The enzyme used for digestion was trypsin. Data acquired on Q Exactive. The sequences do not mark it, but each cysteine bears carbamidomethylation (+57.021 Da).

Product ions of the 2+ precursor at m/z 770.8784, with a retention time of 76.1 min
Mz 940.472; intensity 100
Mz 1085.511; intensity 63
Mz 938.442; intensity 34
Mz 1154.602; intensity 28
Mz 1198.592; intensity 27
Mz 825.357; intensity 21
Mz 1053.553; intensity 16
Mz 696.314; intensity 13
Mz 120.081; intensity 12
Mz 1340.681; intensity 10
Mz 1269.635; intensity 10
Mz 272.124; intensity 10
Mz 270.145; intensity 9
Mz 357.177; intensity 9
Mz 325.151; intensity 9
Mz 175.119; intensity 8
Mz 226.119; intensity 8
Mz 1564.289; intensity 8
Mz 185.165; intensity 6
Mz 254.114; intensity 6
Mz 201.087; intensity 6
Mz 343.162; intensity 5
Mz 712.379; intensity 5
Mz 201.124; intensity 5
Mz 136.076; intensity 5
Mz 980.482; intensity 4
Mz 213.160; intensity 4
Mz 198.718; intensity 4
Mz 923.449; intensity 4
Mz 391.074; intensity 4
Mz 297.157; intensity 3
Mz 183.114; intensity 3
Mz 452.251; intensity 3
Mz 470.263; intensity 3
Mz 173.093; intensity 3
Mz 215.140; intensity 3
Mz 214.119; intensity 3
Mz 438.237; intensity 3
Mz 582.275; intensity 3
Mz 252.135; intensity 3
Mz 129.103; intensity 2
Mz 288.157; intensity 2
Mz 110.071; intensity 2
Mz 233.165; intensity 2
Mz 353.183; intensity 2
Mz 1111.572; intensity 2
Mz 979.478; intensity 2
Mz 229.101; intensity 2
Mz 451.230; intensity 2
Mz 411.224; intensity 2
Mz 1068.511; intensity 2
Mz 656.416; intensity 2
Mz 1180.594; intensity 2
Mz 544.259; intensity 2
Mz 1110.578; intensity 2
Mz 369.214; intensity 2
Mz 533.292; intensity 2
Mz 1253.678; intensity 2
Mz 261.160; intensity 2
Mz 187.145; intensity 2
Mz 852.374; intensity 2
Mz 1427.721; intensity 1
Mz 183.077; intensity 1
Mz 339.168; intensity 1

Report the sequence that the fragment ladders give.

The neutral mass of the precursor (m/z 770.8784, 2+) is 1539.742 Da.

y ladder (C-terminus first), start = water + proton (19.018):
y1 175.119: +156.101 = R
y3 451.230: +276.111 = possibly E + F (order not shown)
y4 582.275: +131.045 = M
y5 696.314: +114.039 = N
y6 825.357: +129.043 = E
y7 938.442: +113.085 = L/I
y8 1085.511: +147.069 = F
y9 1198.592: +113.081 = L/I
y10 1269.635: +71.043 = A
Intact peptide (MH+) less the final y ion: 271.11 = possibly D + R (order not shown)

b ladder (N-terminus first), start = proton (1.007):
b2 201.087: +200.080 = possibly A + E (order not shown)
b3 272.124: +71.037 = A
b4 343.162: +71.038 = A

Partial sequence: <gap 200.080>AALFLENM<gap 276.111>R. L is written for L/I.

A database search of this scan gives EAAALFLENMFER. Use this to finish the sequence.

The gap of 200.080 is EA, calculated 200.080.
The gap of 276.111 is FE, calculated 276.111.
Total: 1539.739 Da calculated, 1539.742 Da from the precursor.

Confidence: near certain, 99%
Assigned peaks: 175.12 (y1); 451.23 (y3); 582.28 (y4); 696.31 (y5); 825.36 (y6); 938.44 (y7); 1085.51 (y8); 1198.59 (y9); 1269.64 (y10); 201.09 (b2); 272.12 (b3); 343.16 (b4); 1180.59 (y9-H2O); 183.08 (b2-H2O); 254.11 (b3-H2O); 325.15 (b4-H2O); 438.24 (b5-H2O); 173.09 (a2); 214.12 (int(AAA)); 233.17 (int(LF-CO)); 261.16 (int(LF)); 339.17 (int(LEN-H2O)); 357.18 (int(LEN)); 120.08 (imm. F)
Likely interfering peptide: ISSVTLPMFSVFGR (2+), giving 201.12 (b2); 288.16 (b3); 712.38 (y6); 940.47 (y8); 1053.55 (y9); 1154.60 (y10); 1253.68 (y11)